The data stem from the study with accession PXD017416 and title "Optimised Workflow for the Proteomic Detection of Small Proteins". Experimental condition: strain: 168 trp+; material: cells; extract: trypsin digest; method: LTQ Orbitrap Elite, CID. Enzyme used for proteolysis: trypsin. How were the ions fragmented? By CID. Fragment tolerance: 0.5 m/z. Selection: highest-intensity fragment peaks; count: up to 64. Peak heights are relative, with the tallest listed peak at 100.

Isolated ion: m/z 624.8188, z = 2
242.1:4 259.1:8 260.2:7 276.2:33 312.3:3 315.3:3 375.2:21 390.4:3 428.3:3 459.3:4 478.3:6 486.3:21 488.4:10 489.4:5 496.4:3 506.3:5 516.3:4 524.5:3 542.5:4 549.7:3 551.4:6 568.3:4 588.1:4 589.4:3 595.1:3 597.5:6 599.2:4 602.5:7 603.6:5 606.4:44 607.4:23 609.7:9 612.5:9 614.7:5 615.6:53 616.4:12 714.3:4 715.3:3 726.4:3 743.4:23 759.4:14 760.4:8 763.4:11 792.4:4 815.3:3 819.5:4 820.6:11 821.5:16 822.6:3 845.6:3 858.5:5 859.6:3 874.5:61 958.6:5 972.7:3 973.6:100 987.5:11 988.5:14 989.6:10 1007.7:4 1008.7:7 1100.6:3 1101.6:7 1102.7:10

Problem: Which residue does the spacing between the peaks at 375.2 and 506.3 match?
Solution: The difference is 131.1, which corresponds to methionine (M), residue mass 131.0.

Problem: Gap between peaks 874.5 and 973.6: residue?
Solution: The separation is 99.1, consistent with valine (V) at residue mass 99.1.

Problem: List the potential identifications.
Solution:
- FQVMQEPELK (prob. 99%)

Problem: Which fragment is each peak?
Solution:
973.6  y(8)
874.5  y(7)
606.4  a(5)
276.2  b(2)
743.4  y(6)
375.2  b(3)
486.3  y(4)
763.4  b(6)
488.4  b(4)-H2O
1102.7  b(9)
259.1  b(2)-NH3
260.2  y(2)
1101.6  y(9)
478.3  a(4)
551.4  y(9)²⁺
597.5  y(5)-H2O
506.3  b(4)
242.1  y(2)-H2O
726.4  y(6)-NH3

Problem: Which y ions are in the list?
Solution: y2, y4, y6, y7, y8 and y9.

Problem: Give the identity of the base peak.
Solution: The ion y(8) gives the peak at m/z 973.6; it corresponds to the last 8 residues (VMQEPELK), charge 1+.

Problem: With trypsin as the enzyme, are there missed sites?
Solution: Missed cleavages: none.